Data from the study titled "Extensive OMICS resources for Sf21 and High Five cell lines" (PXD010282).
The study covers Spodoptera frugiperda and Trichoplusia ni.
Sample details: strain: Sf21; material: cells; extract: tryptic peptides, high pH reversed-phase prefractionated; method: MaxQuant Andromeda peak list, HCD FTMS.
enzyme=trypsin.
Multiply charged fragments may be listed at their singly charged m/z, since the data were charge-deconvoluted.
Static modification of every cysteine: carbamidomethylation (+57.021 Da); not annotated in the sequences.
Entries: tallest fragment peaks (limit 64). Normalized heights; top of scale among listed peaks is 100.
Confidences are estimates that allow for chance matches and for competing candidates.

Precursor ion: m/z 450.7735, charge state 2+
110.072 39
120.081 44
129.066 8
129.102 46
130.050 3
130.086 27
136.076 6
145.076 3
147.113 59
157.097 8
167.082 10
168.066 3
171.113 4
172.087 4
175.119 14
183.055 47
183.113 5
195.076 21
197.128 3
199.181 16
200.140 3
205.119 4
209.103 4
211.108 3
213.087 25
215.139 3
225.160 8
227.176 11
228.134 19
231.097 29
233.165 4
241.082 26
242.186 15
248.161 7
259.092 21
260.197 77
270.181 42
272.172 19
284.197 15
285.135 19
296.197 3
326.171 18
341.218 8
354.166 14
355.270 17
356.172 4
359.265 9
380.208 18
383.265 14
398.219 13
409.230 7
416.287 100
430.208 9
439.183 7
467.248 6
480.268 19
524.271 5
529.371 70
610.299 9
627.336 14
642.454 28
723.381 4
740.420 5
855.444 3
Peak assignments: 147.113 y(1) +K; 260.197 y(2) +L; 359.265 y(3) +V; 416.287 y(4) +G; 529.371 y(5) +L; 642.454 y(6) +I; 259.092 b(2) +EE; 129.102 y(1)-H2O; 130.086 y(1)-NH3; 242.186 y(2)-H2O; 241.082 b(2)-H2O; 354.166 b(3)-H2O; 467.248 b(4)-H2O; 524.271 b(5)-H2O; 231.097 a(2); 157.097 int GV; 171.113 int LG; 199.181 int IL-CO; 227.176 int IL; 270.181 int LGV; 284.197 int ILG; 383.265 int ILGV
Top candidate: EEILGVLK
Assignment confidence: confident
Modifications: none; Chemical formula: C41H73N9O13; Precursor mass error: -0.4 ppm; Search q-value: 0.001; Residues the ladder does not order: none